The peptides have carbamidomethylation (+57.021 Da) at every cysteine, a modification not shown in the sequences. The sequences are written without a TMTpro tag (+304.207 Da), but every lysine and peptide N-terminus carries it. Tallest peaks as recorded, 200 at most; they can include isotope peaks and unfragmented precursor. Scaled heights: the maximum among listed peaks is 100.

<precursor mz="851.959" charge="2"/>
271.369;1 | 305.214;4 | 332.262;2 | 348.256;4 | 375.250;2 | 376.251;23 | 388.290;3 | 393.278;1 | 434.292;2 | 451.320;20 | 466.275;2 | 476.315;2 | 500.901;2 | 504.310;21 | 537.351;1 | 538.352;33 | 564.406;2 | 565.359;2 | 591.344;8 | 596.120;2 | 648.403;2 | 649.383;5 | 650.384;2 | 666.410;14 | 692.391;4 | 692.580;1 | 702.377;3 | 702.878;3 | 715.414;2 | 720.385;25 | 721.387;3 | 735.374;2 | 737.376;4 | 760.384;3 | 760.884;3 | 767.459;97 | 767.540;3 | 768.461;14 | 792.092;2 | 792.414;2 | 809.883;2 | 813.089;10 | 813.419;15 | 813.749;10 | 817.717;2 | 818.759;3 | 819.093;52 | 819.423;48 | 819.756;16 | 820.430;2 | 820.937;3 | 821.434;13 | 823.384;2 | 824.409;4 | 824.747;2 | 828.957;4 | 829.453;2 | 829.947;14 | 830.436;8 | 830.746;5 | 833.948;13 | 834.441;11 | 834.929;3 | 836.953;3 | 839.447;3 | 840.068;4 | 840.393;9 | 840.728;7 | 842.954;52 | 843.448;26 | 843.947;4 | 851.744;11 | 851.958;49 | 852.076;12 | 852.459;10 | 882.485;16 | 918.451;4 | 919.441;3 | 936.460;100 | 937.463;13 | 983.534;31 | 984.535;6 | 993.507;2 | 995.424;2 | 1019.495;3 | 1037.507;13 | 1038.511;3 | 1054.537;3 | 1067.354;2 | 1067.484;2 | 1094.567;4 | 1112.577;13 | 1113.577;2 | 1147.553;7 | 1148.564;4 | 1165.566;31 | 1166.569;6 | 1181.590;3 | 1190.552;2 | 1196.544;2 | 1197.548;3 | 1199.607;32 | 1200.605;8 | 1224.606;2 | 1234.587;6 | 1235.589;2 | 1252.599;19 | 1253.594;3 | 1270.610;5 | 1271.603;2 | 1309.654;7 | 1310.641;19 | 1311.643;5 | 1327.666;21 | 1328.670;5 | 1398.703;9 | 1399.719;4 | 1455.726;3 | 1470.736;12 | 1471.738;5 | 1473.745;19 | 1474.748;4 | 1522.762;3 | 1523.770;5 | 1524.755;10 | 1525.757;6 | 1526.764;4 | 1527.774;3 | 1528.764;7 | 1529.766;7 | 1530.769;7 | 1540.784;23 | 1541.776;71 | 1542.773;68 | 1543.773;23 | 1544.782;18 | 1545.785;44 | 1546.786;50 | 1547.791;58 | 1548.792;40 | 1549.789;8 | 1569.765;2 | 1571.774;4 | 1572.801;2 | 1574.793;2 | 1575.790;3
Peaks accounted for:
cleaved tag	305.214
a1	348.256
b1	376.251
y1-17	434.292
y1	451.320
a2	476.315
b2	504.310
y2	538.352
b3	591.344
y3-18	648.403
y3-17	649.383
y3-17 M+1	650.384
y3	666.410
a4	692.391
b4-18	702.377
b4	720.385
b4 M+1	721.387
y4	767.459
y4 M+1	768.461
b5	821.434
p-18^2+	842.954
p-18^2+ M+1	843.448
p-18^2+ M+2	843.947
p^2+	851.958
p^2+ M+1	852.459
y5	882.485
b6-18	918.451
b6-17	919.441
b6	936.460
b6 M+1	937.463
y6	983.534
y6 M+1	984.535
b7-18	1019.495
b7	1037.507
b7 M+1	1038.511
y7-18	1094.567
y7	1112.577
y7 M+1	1113.577
b8-18	1147.553
b8-18 M+1	1148.564
b8	1165.566
b8 M+1	1166.569
y8-18	1181.590
y8	1199.607
y8 M+1	1200.605
a9	1224.606
b9-18	1234.587
b9-18 M+1	1235.589
b9	1252.599
b9 M+1	1253.594
y9-18	1309.654
y9-17	1310.641
y9-17 M+1	1311.643
y9	1327.666
y9 M+1	1328.670
Top candidate: AQSETDTQSK - 99%
Elemental formula: C58[13C]14H121N15[15N]4O27
Monoisotopic mass: 1701.9030 Da
Share of listed intensity explained: 49%
Protein's organism: Plasmodium falciparum
Neutral mass: 1701.903 Da

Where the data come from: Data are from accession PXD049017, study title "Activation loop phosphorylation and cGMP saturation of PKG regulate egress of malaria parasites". Derived from Plasmodium falciparum 3D7. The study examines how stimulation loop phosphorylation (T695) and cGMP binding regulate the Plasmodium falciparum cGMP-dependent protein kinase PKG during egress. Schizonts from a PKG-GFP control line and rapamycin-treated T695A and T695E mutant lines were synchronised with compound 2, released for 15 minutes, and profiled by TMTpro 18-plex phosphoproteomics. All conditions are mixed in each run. Experimental condition: strain: 3D7; material: schizonts; treatment: compound 2 for 2 h then washout for 15 min; extract: phosphopeptides (SMOAC TiO2 and Fe-NTA), high pH reversed-phase fraction; tmt mix: PKG-GFP control, pkg T695A and pkg T695E lines (rapamycin treated), 3 biological x 2 technical replicates; fraction: 4. Digestion protease: trypsin. Fragment spectra were generated by CID and measured on Orbitrap Eclipse.